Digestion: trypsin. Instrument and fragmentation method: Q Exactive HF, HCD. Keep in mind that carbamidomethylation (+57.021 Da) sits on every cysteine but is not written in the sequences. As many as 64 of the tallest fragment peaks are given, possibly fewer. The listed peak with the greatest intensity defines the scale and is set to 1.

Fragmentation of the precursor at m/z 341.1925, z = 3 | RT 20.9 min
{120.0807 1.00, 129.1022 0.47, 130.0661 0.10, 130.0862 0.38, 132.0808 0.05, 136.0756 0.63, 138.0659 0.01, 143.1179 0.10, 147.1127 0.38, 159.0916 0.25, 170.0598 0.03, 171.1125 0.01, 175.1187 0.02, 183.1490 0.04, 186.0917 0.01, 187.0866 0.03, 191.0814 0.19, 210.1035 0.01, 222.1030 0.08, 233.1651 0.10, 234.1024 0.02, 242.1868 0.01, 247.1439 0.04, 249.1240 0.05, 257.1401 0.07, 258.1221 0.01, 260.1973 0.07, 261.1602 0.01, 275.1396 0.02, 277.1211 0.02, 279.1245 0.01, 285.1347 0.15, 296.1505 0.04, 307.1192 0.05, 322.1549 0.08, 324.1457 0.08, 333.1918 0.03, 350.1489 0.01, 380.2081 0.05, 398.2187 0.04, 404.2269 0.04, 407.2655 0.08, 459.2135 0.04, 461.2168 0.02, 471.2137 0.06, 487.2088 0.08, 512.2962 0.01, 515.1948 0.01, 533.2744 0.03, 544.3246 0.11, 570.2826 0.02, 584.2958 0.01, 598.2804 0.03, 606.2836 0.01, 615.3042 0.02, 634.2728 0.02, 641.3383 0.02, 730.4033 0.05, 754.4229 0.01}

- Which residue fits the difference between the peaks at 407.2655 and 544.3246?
  The difference is 137.0591, which corresponds to histidine (H), residue mass 137.0589.

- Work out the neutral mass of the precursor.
  Neutral mass: 1020.556 Da; formula: (m/z − 1.00728) × 3.

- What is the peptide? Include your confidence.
  KYWHFIK
Posterior probability: 0.99

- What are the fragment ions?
  120.0807: imm F, 129.1022: y1-H2O+, 130.0862: y1-NH3+, 136.0756: imm Y, 147.1127: y1+, 159.0916: imm W, 233.1651: int. FI-CO, 242.1868: y2-H2O+, 257.1401: int. HF-CO, 260.1973: y2+, 261.1602: int. FI, 275.1396: b2-NH3+, 285.1347: int. HF, 296.1505: int. WH-CO, 322.1549: int. YW-CO, 324.1457: int. WH, 350.1489: int. YW, 398.2187: int. HFI, 407.2655: y3+, 461.2168: b3-NH3+, 471.2137: int. WHF, 487.2088: int. YWH, 544.3246: y4+, 584.2958: int. WHFI, 598.2804: b4-NH3+, 615.3042: b4+, 730.4033: y5+

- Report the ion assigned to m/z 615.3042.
  The ion observed at m/z 615.3042 is b4+. It represents the first 4 residues (KYWH), charge 1+.

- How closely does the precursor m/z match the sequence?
  With a calculated m/z of 341.1921, the error comes to +1.1 ppm.

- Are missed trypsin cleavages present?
  Missed cleavage count: 1; located after K1.

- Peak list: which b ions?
  b4.